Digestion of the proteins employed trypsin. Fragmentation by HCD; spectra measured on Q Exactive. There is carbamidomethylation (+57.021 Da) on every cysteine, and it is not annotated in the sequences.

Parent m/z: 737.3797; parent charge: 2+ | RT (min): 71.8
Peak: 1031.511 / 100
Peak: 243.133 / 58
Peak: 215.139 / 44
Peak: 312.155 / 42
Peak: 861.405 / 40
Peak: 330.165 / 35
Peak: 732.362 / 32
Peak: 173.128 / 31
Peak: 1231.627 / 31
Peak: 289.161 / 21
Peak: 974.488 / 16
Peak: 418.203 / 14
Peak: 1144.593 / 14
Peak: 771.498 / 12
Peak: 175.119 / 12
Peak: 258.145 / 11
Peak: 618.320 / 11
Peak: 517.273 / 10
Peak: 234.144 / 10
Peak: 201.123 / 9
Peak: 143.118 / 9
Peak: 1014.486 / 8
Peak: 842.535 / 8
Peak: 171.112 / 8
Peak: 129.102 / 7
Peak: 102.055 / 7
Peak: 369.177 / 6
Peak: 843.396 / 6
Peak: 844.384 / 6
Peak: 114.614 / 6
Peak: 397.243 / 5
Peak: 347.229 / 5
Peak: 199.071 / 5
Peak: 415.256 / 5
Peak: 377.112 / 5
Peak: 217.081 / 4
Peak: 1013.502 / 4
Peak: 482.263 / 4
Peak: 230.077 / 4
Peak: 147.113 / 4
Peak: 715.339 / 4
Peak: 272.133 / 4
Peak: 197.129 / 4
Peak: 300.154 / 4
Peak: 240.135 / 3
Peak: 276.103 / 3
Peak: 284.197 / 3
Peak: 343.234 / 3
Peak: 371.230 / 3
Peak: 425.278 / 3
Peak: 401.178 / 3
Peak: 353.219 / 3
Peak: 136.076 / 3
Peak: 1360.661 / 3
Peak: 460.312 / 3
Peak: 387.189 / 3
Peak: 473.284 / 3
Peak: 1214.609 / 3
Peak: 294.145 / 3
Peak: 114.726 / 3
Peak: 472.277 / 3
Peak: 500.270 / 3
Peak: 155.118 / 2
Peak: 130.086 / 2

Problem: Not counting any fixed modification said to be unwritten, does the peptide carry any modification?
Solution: No, there is none to report.

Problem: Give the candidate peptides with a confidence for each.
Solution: LESIGLENTVENR
Conf.: 0.99

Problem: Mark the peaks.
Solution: [(102.055, "imm. E"), (143.118, "int(IG-CO)"), (171.112, "int(IG)"), (173.128, "int(SI-CO)"), (175.119, "y1"), (199.071, "int(ES-H2O)"), (201.123, "int(SI)"), (215.139, "a2"), (217.081, "int(ES)"), (240.135, "int(SIG-H2O)"), (243.133, "b2"), (258.145, "int(SIG)"), (272.133, "y2-NH3"), (284.197, "int(IGL)"), (289.161, "y2"), (300.154, "int(GLE)"), (312.155, "b3-H2O"), (330.165, "b3"), (371.230, "int(SIGL)"), (387.189, "int(ESIG)"), (401.178, "y3-NH3"), (418.203, "y3"), (472.277, "a5"), (482.263, "b5-H2O"), (500.270, "b5"), (517.273, "y4"), (618.320, "y5"), (715.339, "y6-NH3"), (732.362, "y6"), (843.396, "y7-H2O"), (844.384, "y7-NH3"), (861.405, "y7"), (974.488, "y8"), (1013.502, "y9-H2O"), (1014.486, "y9-NH3"), (1031.511, "y9"), (1144.593, "y10"), (1214.609, "y11-NH3"), (1231.627, "y11"), (1360.661, "y12")]
Probably mixed in: DNM(ox)QQAPTLLISK/2 at m/z 737.88, with y1 147.113, b2 230.077, y2 234.144, y3 347.229, b3 377.112, y4 460.312, y7 771.498, y8 842.535